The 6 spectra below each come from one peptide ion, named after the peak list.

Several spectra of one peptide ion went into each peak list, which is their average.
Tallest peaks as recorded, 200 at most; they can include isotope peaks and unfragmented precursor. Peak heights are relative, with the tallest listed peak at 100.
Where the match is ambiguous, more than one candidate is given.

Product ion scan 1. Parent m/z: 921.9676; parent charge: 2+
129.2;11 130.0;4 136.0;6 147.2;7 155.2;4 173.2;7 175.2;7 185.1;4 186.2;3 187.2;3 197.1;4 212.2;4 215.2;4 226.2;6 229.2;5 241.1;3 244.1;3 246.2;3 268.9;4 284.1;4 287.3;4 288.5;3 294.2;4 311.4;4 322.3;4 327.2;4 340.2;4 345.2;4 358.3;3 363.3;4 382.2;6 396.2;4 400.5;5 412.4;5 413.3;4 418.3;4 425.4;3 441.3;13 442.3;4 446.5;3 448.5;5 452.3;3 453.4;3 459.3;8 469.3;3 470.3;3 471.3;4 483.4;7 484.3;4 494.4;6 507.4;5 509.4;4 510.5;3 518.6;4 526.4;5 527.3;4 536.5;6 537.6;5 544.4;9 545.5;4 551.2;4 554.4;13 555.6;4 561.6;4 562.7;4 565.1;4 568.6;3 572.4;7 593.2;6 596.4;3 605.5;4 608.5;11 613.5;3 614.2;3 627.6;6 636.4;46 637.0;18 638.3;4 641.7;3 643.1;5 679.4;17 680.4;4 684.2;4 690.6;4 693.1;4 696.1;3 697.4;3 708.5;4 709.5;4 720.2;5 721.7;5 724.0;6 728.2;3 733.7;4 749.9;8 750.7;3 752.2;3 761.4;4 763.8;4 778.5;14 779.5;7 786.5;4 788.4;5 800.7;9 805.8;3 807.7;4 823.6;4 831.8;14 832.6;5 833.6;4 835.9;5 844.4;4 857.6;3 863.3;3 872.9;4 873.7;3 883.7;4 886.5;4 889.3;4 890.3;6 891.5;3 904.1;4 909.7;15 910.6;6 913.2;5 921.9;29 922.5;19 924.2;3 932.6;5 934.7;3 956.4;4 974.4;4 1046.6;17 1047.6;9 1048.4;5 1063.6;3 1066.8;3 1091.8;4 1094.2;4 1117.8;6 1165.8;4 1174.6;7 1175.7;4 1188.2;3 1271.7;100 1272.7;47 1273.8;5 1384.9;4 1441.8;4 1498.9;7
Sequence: ATATGGLPGAHMVATGQFR
Match confidence: firm
Elemental formula: C79H127N25O24S
Intensity explained: 43%
Fragment matches:
155.2: b2-H2O
173.2: b2
175.2: y1
226.2: b3-H2O
244.1: b3
322.3: y2
327.2: b4-H2O
345.2: b4
441.3: b6-H2O
442.3: b6-H2O iso1
459.3: b6
507.4: y4
544.4: a7
554.4: b7-H2O
572.4: b7
608.5: y5
636.4: y12^2
679.4: y6
680.4: y6 iso1
749.9: y15^2
778.5: y7
800.7: y16^2
909.7: y8
910.6: y8 iso1
1046.6: y9
1174.6: y11
1175.7: y11 iso1
1271.7: y12
1272.7: y12 iso1
1384.9: y13
1441.8: y14
1498.9: y15

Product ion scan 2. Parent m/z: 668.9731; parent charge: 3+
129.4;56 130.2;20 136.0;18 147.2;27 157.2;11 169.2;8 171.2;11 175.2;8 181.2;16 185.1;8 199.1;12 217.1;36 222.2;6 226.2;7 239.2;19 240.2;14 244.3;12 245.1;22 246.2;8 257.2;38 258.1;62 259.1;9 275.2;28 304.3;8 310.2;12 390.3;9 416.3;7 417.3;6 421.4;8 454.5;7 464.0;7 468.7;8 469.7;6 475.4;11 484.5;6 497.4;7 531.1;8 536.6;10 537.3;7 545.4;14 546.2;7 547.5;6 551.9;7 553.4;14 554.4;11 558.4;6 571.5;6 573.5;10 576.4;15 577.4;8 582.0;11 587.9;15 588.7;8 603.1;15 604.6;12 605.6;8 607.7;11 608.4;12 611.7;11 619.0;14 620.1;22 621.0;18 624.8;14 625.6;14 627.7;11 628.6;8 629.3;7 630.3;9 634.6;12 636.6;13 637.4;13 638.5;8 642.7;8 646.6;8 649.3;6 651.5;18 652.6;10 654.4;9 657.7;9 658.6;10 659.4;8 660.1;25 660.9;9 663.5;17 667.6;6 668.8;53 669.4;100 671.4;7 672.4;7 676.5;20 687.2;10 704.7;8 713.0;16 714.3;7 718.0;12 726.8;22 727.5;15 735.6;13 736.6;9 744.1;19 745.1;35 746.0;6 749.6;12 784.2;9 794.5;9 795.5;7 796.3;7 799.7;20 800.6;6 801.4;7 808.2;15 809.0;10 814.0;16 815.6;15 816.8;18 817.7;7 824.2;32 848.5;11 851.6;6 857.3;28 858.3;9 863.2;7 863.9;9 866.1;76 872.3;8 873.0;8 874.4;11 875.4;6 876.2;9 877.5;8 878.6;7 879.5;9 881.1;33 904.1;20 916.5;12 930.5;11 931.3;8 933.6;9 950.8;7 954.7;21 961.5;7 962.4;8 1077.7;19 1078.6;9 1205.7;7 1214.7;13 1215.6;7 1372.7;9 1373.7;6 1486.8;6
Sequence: DENGTHFDRPSPVYDQK
Match confidence: firm
Elemental formula: C86H125N25O31
Intensity explained: 26%
Fragment matches:
136.0: imm(Y)
147.2: y1
217.1: a2
245.1: b2
257.2: y2-H2O
258.1: y2-NH3
275.2: y2
390.3: y3
416.3: b4
545.4: y9^2
553.4: y4
603.1: y10^2
654.4: b6
676.5: y11^2
745.1: y12^2
749.6: y6
801.4: b7
824.2: y14^2
866.1: b15^2
881.1: y15^2
916.5: b8
933.6: y8

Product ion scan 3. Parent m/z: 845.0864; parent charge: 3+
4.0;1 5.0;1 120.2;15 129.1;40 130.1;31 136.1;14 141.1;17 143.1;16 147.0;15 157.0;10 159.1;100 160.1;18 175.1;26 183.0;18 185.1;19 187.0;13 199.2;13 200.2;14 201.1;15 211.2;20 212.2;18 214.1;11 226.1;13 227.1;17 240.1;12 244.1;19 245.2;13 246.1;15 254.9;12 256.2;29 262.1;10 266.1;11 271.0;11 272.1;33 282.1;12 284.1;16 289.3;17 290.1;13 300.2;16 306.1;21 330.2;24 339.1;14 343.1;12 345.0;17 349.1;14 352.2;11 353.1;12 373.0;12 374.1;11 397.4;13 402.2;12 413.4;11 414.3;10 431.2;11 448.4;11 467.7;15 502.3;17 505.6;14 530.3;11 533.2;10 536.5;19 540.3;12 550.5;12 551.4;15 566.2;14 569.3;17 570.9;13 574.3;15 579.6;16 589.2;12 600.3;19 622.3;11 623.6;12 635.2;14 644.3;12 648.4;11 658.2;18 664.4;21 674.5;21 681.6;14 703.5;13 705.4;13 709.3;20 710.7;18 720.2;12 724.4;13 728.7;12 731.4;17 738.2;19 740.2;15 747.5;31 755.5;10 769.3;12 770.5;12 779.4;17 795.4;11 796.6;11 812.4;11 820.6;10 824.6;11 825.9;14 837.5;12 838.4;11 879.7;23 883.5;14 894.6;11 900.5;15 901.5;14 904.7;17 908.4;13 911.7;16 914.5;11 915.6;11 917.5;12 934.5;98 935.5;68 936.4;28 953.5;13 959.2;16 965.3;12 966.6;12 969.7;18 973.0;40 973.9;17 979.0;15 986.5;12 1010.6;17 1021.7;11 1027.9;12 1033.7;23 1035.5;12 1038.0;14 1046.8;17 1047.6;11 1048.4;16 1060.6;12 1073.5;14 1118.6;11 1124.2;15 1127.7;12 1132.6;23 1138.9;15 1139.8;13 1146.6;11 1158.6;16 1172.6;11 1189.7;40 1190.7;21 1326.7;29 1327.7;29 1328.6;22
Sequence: AALWFWMN[Deamidated]SVHGVVPQGFGATTR
Match confidence: firm
Elemental formula: C118H169N31O30S
Intensity explained: 23%
Protein match: Endochitinase B (CHIB, P29023)
Fragment matches:
120.2: imm(F)
143.1: b2
159.1: imm(W)
175.1: y1
256.2: b3
431.2: y4-NH3
709.3: y7
837.5: y8
934.5: y9
935.5: y9 iso1
973.0: y18^2
1046.8: y19^2
1132.6: y11
1189.7: y12
1190.7: y12 iso1
1326.7: y13
1327.7: y13 iso1

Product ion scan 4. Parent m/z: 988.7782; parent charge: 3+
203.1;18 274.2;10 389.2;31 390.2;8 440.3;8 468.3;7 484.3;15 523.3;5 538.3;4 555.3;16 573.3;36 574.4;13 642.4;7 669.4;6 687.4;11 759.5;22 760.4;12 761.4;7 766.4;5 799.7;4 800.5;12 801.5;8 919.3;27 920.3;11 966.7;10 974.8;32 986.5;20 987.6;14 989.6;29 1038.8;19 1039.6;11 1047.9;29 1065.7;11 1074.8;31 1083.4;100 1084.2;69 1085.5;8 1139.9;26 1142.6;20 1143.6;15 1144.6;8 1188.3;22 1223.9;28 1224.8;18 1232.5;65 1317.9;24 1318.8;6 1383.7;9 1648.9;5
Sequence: DSEGLANIAEQGDQHQEGVNLGEHSSDK
Match confidence: good
Elemental formula: C119H186N38O51
Intensity explained: 55%
Fragment matches:
203.1: b2
389.2: b4
390.2: b4 iso1
484.3: b5-H2O
555.3: b6-H2O or y5-H2O
573.3: y5 or b6
669.4: b7-H2O
687.4: b7
759.5: y7
760.4: y7 iso1
800.5: b8
919.3: y17^2
986.5: y9
987.6: y9 iso1
1047.9: y19^2
1083.4: y20^2
1085.5: y10
1139.9: y21^2
1142.6: y11
1143.6: y11 iso1
1232.5: y23^2

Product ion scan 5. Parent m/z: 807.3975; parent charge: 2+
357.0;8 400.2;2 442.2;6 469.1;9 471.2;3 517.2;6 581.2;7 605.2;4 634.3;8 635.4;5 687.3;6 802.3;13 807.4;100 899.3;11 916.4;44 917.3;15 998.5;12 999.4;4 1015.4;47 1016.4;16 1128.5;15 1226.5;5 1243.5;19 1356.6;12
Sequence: EQLDIVNNNGGQANK
Match confidence: firm
Elemental formula: C65H108N22O26
Intensity explained: 64%
Fragment matches:
442.2: y4-H2O
469.1: b4-NH3
517.2: y5
581.2: b5-H2O
802.3: y8
899.3: y9-NH3
916.4: y9
917.3: y9 iso1
998.5: y10-NH3
999.4: y10-NH3 iso1
1015.4: y10
1016.4: y10 iso1
1128.5: y11
1226.5: y12-NH3
1243.5: y12
1356.6: y13

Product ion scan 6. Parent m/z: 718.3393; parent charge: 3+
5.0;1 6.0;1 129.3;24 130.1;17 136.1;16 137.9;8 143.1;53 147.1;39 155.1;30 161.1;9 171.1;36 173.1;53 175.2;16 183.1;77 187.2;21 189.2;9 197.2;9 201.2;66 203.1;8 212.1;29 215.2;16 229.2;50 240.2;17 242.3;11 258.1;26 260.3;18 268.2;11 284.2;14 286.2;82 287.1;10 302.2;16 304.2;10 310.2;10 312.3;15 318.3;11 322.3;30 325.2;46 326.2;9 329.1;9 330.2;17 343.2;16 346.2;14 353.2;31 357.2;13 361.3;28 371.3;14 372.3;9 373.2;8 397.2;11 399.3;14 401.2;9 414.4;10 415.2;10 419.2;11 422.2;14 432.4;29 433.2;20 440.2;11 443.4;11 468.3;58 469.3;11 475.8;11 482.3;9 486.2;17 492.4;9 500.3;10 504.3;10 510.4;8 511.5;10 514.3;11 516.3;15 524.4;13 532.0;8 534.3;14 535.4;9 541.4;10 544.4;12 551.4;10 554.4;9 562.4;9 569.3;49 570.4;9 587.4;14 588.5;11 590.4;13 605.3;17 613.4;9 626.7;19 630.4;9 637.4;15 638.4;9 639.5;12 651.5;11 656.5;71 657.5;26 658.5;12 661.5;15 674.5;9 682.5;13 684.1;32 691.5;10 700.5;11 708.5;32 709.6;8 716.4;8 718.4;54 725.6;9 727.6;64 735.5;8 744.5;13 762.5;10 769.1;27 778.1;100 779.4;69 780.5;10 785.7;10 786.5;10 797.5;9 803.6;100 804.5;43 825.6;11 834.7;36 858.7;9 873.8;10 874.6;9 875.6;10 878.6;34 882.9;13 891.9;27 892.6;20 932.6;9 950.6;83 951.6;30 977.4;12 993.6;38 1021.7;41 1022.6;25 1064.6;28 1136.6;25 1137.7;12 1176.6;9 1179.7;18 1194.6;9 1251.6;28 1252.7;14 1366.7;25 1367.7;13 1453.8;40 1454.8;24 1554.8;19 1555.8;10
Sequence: EAGLDLTSDDDAFFSHATIK
Match confidence: firm
Elemental formula: C94H141N23O35
Intensity explained: 44%
Fragment matches:
147.1: y1
173.1: a2
201.2: b2
240.2: b3-H2O
242.3: y2-H2O
258.1: b3
260.3: y2
353.2: b4-H2O
361.3: y3
371.3: b4
432.4: y4
468.3: b5-H2O
469.3: b5-H2O iso1
486.2: b5
511.5: y9^2
551.4: y5-H2O
569.3: y5
570.4: y5 iso1
656.5: y6
657.5: y6 iso1
684.1: y12^2
700.5: b7
727.6: y13^2
778.1: y14^2
786.5: y7-NH3
803.6: y7
804.5: y7 iso1
834.7: y15^2
891.9: y16^2
950.6: y8
951.6: y8 iso1
1021.7: y9
1022.6: y9 iso1
1136.6: y10
1137.7: y10 iso1
1251.6: y11
1252.7: y11 iso1
1366.7: y12
1367.7: y12 iso1
1453.8: y13
1454.8: y13 iso1
1554.8: y14
1555.8: y14 iso1

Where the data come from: Source organism: Zea mays. The fragmentation method was HCD. Fragment tolerance: 0.5 m/z.